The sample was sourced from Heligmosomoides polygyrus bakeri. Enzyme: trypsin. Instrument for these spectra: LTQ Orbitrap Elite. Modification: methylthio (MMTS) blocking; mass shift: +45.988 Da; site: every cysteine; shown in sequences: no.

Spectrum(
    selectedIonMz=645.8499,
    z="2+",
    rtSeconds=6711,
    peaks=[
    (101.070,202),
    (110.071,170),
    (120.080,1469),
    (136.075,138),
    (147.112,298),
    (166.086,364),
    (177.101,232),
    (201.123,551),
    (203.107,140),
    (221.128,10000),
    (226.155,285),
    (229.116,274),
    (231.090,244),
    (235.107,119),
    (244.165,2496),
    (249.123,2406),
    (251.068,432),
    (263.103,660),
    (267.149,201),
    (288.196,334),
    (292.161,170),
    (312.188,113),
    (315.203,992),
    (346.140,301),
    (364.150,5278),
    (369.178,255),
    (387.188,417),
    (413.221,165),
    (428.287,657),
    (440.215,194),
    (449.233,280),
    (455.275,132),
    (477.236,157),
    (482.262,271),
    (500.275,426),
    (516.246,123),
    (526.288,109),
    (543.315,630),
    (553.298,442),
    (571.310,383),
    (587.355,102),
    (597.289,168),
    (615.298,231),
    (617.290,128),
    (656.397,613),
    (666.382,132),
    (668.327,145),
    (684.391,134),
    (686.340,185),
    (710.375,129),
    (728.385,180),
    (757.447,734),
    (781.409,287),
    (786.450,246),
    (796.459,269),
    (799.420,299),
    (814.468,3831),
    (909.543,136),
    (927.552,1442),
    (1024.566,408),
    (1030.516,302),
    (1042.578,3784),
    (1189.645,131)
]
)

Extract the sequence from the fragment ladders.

The precursor, m/z 645.8499 with charge state 2+, has neutral mass 1289.685 Da.

y ladder, read from the C-terminal end, beginning with water plus a proton (19.018):
y1 147.112: +128.094 = K
y2 244.165: +97.053 = P
y3 315.203: +71.038 = A
y4 428.287: +113.084 = L/I
y5 543.315: +115.028 = D
y6 656.397: +113.082 = L/I
y7 757.447: +101.050 = T
y8 814.468: +57.021 = G
y9 927.552: +113.084 = L/I
y10 1042.578: +115.026 = D
y11 1189.645: +147.067 = F
Intact peptide (MH+) less the final y ion: 101.05 = T

From a start of one proton (1.007), the b ions read from the N-terminal end:
b2 249.123: +248.116 = a gap that fits F + T (order open)
b3 364.150: +115.027 = D
b4 477.236: +113.086 = L/I

Assigned peptide TFDLGTIDLAPK, theoretical mass 1289.687 Da. The ladders do not distinguish L from I.

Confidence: near certain
Marked peaks: 120.080 immonium F, 147.112 y1, 201.123 DL-28 internal, 221.128 a2, 226.155 y2-18, 229.116 DL internal, 235.107 FD-28 internal, 244.165 y2, 249.123 b2, 263.103 FD internal, 315.203 y3, 346.140 b3-18, 364.150 b3, 387.188 DLGT internal, 428.287 y4, 455.275 y9-18^2+, 477.236 b4, 516.246 b5-18, 526.288 y5-17, 543.315 y5, 617.290 b6-18, 656.397 y6, 757.447 y7, 796.459 y8-18, 814.468 y8, 909.543 y9-18, 927.552 y9, 1024.566 y10-18, 1042.578 y10, 1189.645 y11